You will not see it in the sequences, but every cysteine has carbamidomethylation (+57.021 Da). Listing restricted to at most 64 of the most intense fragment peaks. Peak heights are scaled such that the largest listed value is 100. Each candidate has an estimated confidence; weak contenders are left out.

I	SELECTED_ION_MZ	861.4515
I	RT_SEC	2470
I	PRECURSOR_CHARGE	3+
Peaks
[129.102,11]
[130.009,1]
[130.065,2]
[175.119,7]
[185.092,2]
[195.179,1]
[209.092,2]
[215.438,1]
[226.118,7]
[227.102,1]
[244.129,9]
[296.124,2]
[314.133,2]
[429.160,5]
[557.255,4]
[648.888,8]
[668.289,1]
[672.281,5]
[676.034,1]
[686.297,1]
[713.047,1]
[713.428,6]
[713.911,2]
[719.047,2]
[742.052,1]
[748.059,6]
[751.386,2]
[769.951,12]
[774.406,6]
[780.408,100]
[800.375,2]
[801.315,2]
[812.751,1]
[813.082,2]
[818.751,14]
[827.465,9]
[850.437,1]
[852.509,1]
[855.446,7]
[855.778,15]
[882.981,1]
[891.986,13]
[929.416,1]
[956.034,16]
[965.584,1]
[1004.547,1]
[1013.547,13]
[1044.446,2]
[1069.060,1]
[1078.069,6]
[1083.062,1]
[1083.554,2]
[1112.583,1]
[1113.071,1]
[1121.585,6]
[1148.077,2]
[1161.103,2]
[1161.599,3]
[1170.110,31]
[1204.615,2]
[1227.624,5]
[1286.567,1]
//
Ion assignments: 175.119 -> y1; 713.428 -> y7; 648.888 -> y12^2; 769.951 -> y14^2; 827.465 -> y15^2; 891.986 -> y16^2; 956.034 -> y17^2; 1013.547 -> y18^2; 1078.069 -> y19^2; 1121.585 -> y20^2; 748.059 -> y20^3; 1170.110 -> y21^2; 780.408 -> y21^3; 1227.624 -> y22^2; 818.751 -> y22^3; 244.129 -> b2; 557.255 -> b5; 672.281 -> b6; 800.375 -> b7; 929.416 -> b8; 1044.446 -> b9; 1286.567 -> b11; 1148.077 -> b21^2; 1204.615 -> b22^2; 852.509 -> y8-NH3; 965.584 -> y9-NH3; 882.981 -> y16-H2O^2; 1004.547 -> y18-H2O^2; 1069.060 -> y19-H2O^2; 1112.583 -> y20-H2O^2; 1113.071 -> y20-NH3^2; 1161.103 -> y21-H2O^2; 1161.599 -> y21-NH3^2; 226.118 -> b2-H2O; 227.102 -> b2-NH3; 855.446 -> precursor-H2O^3; 855.778 -> precursor-NH3^3; 185.092 -> internal PS; 296.124 -> internal PSE-H2O; 314.133 -> internal PSE; 429.160 -> internal DPSE; 686.297 -> internal PSEDKE
Matches: {"KDPSEDKEDIESNLLRPTGVALR": "99%"}
Modifications: none | Calculated monoisotopic mass: 2581.3348 Da | Protein match: Dysferlin (DYSF, O75923) | Organism: Homo sapiens | Order taken from the database: I10-E11, S12-R16, P17-A21

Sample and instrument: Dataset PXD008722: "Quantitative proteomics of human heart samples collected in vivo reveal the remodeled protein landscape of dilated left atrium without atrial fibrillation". The biological material was derived from Homo sapiens. Experimental condition: material: right atrium biopsy; clinical group: mitral valve regurgitation; fraction: 11. Cleaved with trypsin. Instrument and fragmentation method: Q Exactive, HCD.